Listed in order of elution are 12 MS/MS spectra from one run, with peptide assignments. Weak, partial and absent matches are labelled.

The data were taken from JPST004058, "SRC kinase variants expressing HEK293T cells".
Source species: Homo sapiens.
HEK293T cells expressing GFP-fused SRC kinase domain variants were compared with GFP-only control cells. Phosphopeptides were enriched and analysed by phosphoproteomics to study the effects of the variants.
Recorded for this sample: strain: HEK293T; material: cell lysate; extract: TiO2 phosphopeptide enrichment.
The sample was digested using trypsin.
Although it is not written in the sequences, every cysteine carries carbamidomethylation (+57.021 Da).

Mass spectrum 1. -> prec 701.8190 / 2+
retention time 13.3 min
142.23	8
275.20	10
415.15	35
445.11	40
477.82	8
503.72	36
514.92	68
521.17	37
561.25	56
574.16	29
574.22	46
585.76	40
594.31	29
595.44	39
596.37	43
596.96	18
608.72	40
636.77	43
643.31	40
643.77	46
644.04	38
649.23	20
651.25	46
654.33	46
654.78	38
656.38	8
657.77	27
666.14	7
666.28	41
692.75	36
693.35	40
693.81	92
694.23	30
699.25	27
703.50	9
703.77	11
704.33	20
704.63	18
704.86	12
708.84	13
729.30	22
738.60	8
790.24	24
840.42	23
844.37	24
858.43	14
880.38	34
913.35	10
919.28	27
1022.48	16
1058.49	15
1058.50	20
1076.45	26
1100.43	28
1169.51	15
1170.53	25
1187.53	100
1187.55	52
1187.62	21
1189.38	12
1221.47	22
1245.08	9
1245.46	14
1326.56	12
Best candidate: SQESDY[+79.9663]QPIKK
Chance of being right: 0.90
Close rivals: none in contention
Share of listed intensity explained: 16% | Protein's organism: Homo sapiens | Measured neutral mass: 1401.623 Da
Peak annotations: y2 at 275.20, b4-NH3 at 415.15, y9-NH3^2 at 585.76, y5-NH3 at 596.37, b6 at 790.24, y8 at 1058.49, y9-H2O at 1169.51, y9-NH3 at 1170.53, y9 at 1187.53

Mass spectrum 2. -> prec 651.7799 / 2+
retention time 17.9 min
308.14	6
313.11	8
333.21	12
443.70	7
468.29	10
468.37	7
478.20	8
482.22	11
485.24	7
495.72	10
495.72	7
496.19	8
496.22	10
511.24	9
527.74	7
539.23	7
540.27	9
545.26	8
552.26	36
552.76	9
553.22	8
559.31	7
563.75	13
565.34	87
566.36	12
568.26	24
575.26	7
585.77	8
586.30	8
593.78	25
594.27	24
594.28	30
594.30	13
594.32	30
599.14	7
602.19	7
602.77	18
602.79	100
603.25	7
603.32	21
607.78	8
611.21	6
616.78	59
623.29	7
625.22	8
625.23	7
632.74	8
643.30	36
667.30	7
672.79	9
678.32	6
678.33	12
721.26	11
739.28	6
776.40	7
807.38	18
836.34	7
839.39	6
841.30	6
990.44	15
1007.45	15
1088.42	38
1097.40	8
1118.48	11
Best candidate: TLS[+79.9663]NESEESVK
Chance of being right: 0.99
Close rivals: none in contention
Share of listed intensity explained: 26% | Protein's organism: Homo sapiens | Measured neutral mass: 1301.545 Da
Peak annotations: y3 at 333.21, y9-H3PO4^2 at 495.72, y10-H3PO4^2 at 552.26, prec-H3PO4^2 at 602.79, b5 at 625.22, y6 at 678.33, y7 at 807.38, b7 at 841.30, y9-H3PO4 at 990.44, y9 at 1088.42

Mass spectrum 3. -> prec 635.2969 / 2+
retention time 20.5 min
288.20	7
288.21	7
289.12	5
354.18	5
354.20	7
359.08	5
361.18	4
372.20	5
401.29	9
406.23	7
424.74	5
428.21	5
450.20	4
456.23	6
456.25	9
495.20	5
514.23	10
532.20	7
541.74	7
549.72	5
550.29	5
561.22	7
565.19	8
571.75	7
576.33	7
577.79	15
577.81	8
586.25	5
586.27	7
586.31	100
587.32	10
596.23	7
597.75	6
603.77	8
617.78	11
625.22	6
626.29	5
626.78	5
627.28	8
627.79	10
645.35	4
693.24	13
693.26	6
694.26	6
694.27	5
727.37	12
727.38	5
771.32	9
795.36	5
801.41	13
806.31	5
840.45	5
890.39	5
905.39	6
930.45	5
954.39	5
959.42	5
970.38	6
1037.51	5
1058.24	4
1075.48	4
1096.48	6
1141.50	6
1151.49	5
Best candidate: KNQSS[+79.9663]EDILR
Chance of being right: 0.55
Close rivals: KNQS[+79.9663]SEDILR (confidence 0.40)
Protein's organism: Homo sapiens | Measured neutral mass: 1268.579 Da
Peak annotations, assuming the first: y2 at 288.20, b3-NH3 at 354.18, y3 at 401.29, y7^2 at 450.20, y8^2 at 514.23, prec-H3PO4^2 at 586.31, prec-H2O^2 at 626.29, prec-NH3^2 at 626.78, y5 at 645.35, b7-H3PO4 at 771.32, y7-H3PO4 at 801.41, y9 at 1141.50

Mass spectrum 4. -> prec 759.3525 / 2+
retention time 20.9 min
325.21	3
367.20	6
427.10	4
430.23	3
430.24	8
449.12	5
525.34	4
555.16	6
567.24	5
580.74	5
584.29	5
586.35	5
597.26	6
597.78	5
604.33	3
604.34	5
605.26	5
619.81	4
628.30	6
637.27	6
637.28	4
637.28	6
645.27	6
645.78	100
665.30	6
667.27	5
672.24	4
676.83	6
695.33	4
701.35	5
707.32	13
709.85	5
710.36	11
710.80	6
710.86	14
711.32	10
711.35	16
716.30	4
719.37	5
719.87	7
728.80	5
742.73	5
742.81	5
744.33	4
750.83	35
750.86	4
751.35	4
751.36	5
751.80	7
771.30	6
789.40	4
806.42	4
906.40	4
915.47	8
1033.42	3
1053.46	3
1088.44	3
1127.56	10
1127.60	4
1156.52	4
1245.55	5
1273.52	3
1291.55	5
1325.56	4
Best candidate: NLPSGY[+79.9663]GYRPASR
Chance of being right: 0.80
Close rivals: NLPS[+79.9663]GYGYRPASR (confidence 0.05)
Protein's organism: Homo sapiens | Measured neutral mass: 1516.690 Da
Peak annotations, assuming the first: y4 at 430.24, y5 at 586.35, y10^2 at 597.26, y11-NH3^2 at 637.28, y11^2 at 645.78, prec-H3PO4^2 at 710.36, prec-H3PO4^2 isotope at 710.86, prec-NH3^2 at 750.83, y7-NH3 at 789.40, y7 at 806.42, b9 at 1088.44, y11-NH3 at 1273.52, b12-H2O at 1325.56

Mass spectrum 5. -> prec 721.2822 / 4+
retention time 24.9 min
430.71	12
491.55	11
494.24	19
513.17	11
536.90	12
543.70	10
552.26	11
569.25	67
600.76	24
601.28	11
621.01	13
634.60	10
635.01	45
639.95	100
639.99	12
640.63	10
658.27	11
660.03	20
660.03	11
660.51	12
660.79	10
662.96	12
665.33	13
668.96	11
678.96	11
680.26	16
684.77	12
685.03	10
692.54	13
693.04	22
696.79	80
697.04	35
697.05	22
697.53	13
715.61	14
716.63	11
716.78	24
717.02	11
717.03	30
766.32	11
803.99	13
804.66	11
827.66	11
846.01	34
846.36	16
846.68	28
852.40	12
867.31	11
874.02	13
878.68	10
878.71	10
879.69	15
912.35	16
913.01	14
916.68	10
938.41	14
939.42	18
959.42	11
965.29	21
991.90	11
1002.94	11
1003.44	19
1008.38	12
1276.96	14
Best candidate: FTGS[+79.9663]FDDDPDPHRDPY[+79.9663]GEEVDRR
Chance of being right: 0.50
Close rivals: FT[+79.9663]GSFDDDPDPHRDPY[+79.9663]GEEVDRR (confidence 0.35)
Protein's organism: Homo sapiens | Measured neutral mass: 2881.100 Da
Peak annotations, assuming the first: y7^2 at 430.71, y12^3 at 536.90, y13^3 at 569.25, y9^2 at 600.76, y15^3 at 639.95, y10^2 at 658.27, prec-H3PO4^4 at 696.79, prec-H3PO4^4 isotope at 697.04, y17^3 at 716.63, prec-H2O^4 at 716.78, prec-NH3^4 at 717.02, prec-H2O^4 isotope at 717.03, y19^3 at 803.99, b8-H3PO4 at 867.31, y21^3 at 878.68, y22^3 at 912.35, y15^2 at 959.42, b8 at 965.29

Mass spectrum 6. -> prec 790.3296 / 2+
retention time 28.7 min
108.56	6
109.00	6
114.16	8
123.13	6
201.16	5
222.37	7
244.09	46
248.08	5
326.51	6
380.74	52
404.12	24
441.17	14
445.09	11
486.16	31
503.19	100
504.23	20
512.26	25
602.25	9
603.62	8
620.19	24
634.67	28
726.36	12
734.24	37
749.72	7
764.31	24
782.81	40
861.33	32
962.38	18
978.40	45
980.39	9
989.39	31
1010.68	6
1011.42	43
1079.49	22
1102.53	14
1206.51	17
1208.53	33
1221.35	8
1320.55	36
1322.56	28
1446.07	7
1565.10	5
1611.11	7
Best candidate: VCNEVVDTCLY[+79.9663]K
Chance of being right: 0.90
Close rivals: none in contention
Share of listed intensity explained: 34% | Protein's organism: Homo sapiens | Measured neutral mass: 1578.645 Da
Peak annotations: internal-CNE at 404.12, b4-NH3 at 486.16, b4 at 503.19, b5 at 602.25, y5 at 764.31, y6-H2O at 861.33, y7 at 978.40, y9 at 1206.51, y10 at 1320.55

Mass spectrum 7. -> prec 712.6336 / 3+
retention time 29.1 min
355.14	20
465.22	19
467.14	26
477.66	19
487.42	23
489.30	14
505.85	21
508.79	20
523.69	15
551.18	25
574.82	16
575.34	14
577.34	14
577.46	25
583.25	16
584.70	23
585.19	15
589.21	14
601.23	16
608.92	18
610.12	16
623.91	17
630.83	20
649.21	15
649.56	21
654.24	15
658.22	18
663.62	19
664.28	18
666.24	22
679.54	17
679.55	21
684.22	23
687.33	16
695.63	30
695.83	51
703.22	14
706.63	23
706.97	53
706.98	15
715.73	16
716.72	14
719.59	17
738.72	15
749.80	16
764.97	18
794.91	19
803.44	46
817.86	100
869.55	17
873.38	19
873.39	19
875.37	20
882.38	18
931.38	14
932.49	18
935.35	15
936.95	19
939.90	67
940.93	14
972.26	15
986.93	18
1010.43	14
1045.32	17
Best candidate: EQDEDEY[+79.9663]KSEDLSVLEK
Chance of being right: 0.90
Close rivals: none in contention
Share of listed intensity explained: 33% | Protein's organism: Homo sapiens | Measured neutral mass: 2134.879 Da
Peak annotations: y5 at 575.34, b10-H2O^2 at 658.22, y11^2 at 695.83, prec-H2O^3 at 706.63, prec-NH3^3 at 706.97, b11-H2O^2 at 715.73, y7 at 803.44, y13^2 at 817.86, y14-H2O^2 at 873.38, y14^2 at 882.38, y15-NH3^2 at 931.38, y8 at 932.49, y15^2 at 939.90

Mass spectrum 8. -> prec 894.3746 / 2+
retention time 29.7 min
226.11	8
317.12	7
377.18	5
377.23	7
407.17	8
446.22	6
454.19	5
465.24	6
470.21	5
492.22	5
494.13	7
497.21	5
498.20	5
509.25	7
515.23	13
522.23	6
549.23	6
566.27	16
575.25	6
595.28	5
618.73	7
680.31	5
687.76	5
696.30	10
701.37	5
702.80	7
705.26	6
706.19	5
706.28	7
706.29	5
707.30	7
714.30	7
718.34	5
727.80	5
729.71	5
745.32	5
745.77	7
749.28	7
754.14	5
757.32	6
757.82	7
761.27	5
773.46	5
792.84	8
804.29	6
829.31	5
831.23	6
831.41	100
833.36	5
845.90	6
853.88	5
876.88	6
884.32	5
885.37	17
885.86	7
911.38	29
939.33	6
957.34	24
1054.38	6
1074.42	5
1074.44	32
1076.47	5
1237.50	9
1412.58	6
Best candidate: GFATSSYY[+79.9663]PPAGGGYGR
Chance of being right: 0.90
Close rivals: none in contention
Share of listed intensity explained: 46% | Protein's organism: Homo sapiens | Measured neutral mass: 1786.735 Da
Peak annotations: b4 at 377.18, y5-NH3 at 492.22, internal-SYY[+79.9663] at 494.13, y5 at 509.25, y6 at 566.27, b7-H2O at 696.30, y13^2 at 706.29, b7 at 714.30, y9 at 831.41, prec-H2O^2 at 885.37, prec-NH3^2 at 885.86, b8-H2O at 939.33, b8 at 957.34, b9 at 1054.38, y10 at 1074.44, y11 at 1237.50

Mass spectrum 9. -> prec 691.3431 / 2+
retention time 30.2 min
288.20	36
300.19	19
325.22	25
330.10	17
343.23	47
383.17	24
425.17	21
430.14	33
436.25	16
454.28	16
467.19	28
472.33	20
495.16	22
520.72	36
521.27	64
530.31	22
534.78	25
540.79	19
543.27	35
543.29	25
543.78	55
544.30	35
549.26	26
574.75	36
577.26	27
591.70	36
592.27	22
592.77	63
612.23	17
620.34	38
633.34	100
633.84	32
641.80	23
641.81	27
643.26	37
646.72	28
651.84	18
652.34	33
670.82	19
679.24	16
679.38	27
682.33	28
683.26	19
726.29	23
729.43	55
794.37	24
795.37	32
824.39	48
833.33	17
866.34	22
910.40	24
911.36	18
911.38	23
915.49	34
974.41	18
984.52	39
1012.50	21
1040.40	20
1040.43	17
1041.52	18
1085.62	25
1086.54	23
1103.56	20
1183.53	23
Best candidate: VVTS[+79.9663]GEQEAILR
Chance of being right: 0.95
Close rivals: none in contention
Share of listed intensity explained: 19% | Protein's organism: Homo sapiens | Measured neutral mass: 1380.672 Da
Peak annotations: y2 at 288.20, b3 at 300.19, b4 at 467.19, y4 at 472.33, y10-H3PO4^2 at 543.29, y10^2 at 592.27, y11^2 at 641.81, prec-H2O^2 at 682.33, y6 at 729.43, y8 at 915.49, y9-H3PO4 at 984.52, y10 at 1183.53

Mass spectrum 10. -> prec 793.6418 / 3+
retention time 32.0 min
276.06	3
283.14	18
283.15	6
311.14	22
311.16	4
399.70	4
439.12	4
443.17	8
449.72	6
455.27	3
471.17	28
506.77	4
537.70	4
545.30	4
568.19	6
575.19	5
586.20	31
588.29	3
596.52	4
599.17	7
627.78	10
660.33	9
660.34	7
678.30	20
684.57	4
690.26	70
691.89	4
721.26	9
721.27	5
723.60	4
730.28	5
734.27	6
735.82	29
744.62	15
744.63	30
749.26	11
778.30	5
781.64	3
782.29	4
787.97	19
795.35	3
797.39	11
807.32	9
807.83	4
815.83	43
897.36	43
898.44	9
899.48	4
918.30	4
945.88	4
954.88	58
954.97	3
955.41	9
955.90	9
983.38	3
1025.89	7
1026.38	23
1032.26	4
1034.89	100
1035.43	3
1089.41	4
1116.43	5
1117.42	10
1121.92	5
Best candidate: FYCDYCDTY[+79.9663]LTHDSPSVR
Chance of being right: 0.99
Close rivals: none in contention
Share of listed intensity explained: 76% | Protein's organism: Homo sapiens | Measured neutral mass: 2377.904 Da
Peak annotations: a2 at 283.14, b2 at 311.14, a3 at 443.17, y8^2 at 449.72, b3 at 471.17, b4-H2O at 568.19, b4 at 586.20, y10^2 at 627.78, y6 at 660.33, y11^2 at 678.30, y16^3 at 690.26, a5 at 721.26, y12^2 at 735.82, y17^3 at 744.62, b5 at 749.26, prec-NH3^3 at 787.97, y7 at 797.39, y13-NH3^2 at 807.32, y13^2 at 815.83, y14^2 at 897.36, y8 at 898.44, y15-H2O^2 at 945.88, y15^2 at 954.88, y16-H2O^2 at 1025.89, y16-NH3^2 at 1026.38, y16^2 at 1034.89, y17^2 at 1116.43

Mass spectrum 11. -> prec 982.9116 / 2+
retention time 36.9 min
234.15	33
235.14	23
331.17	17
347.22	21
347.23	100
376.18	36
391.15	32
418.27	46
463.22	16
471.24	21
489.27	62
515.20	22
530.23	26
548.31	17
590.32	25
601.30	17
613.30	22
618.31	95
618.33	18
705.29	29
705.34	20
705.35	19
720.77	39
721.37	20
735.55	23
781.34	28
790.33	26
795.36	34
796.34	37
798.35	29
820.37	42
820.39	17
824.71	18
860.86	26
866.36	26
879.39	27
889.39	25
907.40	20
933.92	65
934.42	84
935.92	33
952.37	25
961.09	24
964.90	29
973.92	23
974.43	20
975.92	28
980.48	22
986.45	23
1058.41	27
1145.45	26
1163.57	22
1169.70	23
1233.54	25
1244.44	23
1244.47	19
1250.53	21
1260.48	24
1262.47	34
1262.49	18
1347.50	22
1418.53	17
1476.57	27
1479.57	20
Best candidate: LDFIESDSPCS[+79.9663]SEALSK
Chance of being right: 0.50
Close rivals: LDFIESDSPCSS[+79.9663]EALSK (confidence 0.40); LDFIESDS[+79.9663]PCSSEALSK (confidence 0.10)
Protein's organism: Homo sapiens | Measured neutral mass: 1963.809 Da
Peak annotations, assuming the first: y2 at 234.15, y3 at 347.23, b3 at 376.18, y4 at 418.27, b4 at 489.27, a5 at 590.32, b5 at 618.31, b6 at 705.34, b7 at 820.37, b8-H2O at 889.39, b8 at 907.40, prec-H3PO4^2 at 933.92, prec-H3PO4^2 isotope at 934.42, prec-H2O^2 at 973.92, b9-H2O at 986.45, y9 at 1058.41, y10 at 1145.45, y11 at 1260.48, y12 at 1347.50, b12 at 1418.53, y13 at 1476.57

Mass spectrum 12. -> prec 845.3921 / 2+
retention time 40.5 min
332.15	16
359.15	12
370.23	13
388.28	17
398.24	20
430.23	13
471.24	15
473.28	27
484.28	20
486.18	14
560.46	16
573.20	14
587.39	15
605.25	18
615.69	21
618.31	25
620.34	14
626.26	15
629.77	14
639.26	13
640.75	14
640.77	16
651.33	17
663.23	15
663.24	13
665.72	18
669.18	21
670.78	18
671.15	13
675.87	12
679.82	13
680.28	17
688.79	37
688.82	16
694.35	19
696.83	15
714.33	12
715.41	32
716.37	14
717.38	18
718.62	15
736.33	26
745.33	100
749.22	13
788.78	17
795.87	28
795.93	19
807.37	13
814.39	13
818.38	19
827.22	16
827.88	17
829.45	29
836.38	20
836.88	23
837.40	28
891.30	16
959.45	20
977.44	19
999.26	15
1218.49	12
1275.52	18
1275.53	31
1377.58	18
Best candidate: SLLTSDDY[+79.9663]ELGAGIR
Chance of being right: 0.65
Close rivals: SLLTS[+79.9663]DDYELGAGIR (confidence 0.20)
Protein's organism: Homo sapiens | Measured neutral mass: 1688.770 Da
Peak annotations, assuming the first: y5 at 473.28, b5-H2O at 484.28, y12-NH3^2 at 680.28, y12^2 at 688.79, b7-H2O at 714.33, y7 at 715.41, y13-H2O^2 at 736.33, y13^2 at 745.33, prec-H2O^2 at 836.38, prec-NH3^2 at 836.88, y11 at 1275.52